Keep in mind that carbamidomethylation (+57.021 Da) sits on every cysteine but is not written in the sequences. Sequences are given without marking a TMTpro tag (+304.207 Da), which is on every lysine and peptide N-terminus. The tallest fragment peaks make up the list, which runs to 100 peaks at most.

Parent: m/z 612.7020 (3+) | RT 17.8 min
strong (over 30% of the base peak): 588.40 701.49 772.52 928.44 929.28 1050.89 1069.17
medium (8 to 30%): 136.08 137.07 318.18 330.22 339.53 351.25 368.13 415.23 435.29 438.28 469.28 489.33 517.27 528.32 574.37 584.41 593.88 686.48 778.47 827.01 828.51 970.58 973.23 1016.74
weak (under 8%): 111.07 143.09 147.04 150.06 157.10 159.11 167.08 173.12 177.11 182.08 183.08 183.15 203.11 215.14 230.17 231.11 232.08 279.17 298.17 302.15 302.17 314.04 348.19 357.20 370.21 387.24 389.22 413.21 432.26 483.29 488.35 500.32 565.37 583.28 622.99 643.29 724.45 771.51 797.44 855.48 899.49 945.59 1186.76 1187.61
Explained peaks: {"136.08": "imm Y", "182.08": "y1", "489.33": "b2", "588.40": "b3", "701.49": "b4", "772.52": "b5"}
Best hit: ALVIAPLFGIAQGVY (90%)
Modifications: only the fixed ones
Formula: C83[13C]7H143N17[15N]2O21
Calculated mass: 1835.0881 Da
Bond coverage: 5 of 14
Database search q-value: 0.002
Protein match: Mitochondrial glutamate carrier 2 (SLC25A18, Q9H1K4)
Location: 288-302
Protein's organism: Homo sapiens
Cleavage: one end was not made by the enzyme
Order not shown by the fragments: A1-L2, P6-V14

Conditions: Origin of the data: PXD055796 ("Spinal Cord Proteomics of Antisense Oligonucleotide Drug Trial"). Organism of origin: Homo sapiens. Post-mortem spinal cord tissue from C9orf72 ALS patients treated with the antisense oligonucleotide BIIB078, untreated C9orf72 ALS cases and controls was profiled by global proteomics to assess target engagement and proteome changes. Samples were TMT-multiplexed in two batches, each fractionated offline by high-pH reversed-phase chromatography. Conditions of this sample: run type: fraction series; material: spinal cord tissue; extract: high-pH reversed-phase peptide fraction; fraction: 57. Protease for the digest: trypsin. Spectra were acquired by HCD fragmentation; the instrument was Orbitrap Astral.